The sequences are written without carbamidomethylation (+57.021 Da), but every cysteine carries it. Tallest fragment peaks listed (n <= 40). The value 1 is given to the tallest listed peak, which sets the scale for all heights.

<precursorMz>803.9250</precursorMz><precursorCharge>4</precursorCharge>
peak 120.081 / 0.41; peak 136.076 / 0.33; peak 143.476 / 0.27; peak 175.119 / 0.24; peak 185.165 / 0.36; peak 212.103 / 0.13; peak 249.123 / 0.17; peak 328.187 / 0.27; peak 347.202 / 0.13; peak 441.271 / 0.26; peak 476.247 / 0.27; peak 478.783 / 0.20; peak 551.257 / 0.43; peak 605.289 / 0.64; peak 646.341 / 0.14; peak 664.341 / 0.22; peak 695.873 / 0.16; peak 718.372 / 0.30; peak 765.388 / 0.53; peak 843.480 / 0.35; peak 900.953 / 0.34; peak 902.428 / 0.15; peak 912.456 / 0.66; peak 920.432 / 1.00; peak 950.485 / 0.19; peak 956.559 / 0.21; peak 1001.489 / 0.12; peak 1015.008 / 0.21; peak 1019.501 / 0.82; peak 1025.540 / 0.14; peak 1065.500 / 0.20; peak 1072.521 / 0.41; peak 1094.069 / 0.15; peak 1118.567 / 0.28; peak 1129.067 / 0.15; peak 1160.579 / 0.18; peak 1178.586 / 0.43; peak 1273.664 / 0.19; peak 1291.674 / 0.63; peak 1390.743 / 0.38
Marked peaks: y7 912.456 | y6 765.388 | y4 551.257 | imm. F 120.081 | a2 185.165 | imm. Y 136.076 | b3 328.187 | int(TLFN) 476.247 | b4 441.271 | y1 175.119 | y5 664.341 | b19 2+ 1094.069 | y8 1025.540
Matches:
* VIDLIVQELAQFYKEDPNALFTLFNDR as its M+1 isotope - 0.90
Modifications: none | Theoretical neutral mass: 3210.6601 Da | Cleavages seen: 8 of 26 | Measured neutral mass: 3211.671 Da (M+1 peak) | Order not shown by the fragments: V1-D3, I5-A19, F24-D26

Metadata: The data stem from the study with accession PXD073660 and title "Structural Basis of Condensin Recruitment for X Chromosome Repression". Organism: Caenorhabditis elegans. Sample details: treatment: BS3 cross-linking; dose: 0.5 mM BS3; extract: in-gel trypsin digest of cross-linked bands. The digestion used trypsin. MS instrument: Orbitrap Ascend.